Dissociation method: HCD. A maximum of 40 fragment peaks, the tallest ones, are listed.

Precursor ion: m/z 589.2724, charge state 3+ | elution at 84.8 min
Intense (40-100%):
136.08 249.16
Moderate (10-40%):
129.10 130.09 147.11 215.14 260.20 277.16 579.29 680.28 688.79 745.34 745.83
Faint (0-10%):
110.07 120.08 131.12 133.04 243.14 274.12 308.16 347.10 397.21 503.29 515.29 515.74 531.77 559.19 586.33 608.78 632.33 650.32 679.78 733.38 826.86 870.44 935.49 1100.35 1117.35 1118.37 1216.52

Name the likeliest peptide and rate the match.
IYIC[Carbamidomethyl]GEC[Carbamidomethyl]HTENEIK
ID confidence: very high

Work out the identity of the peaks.
110.07	imm(H)
129.10	y_1-H2O+
130.09	y_1-NH3+
133.04	imm(C(cam))
136.08	imm(Y)
147.11	y_1+
215.14	internal EI-CO
243.14	internal EI
249.16	a_2+
260.20	y_2+
274.12	internal IC[Carbamidomethyl]
277.16	b_2+
347.10	internal C[Carbamidomethyl]GE
503.29	y_4+
515.74	y_8++
608.78	y_10++
632.33	y_5+
679.78	y_11-H2O++
680.28	b_11-H2O++
688.79	y_11++
733.38	y_6+
745.34	y_12++
826.86	y_13++
870.44	y_7+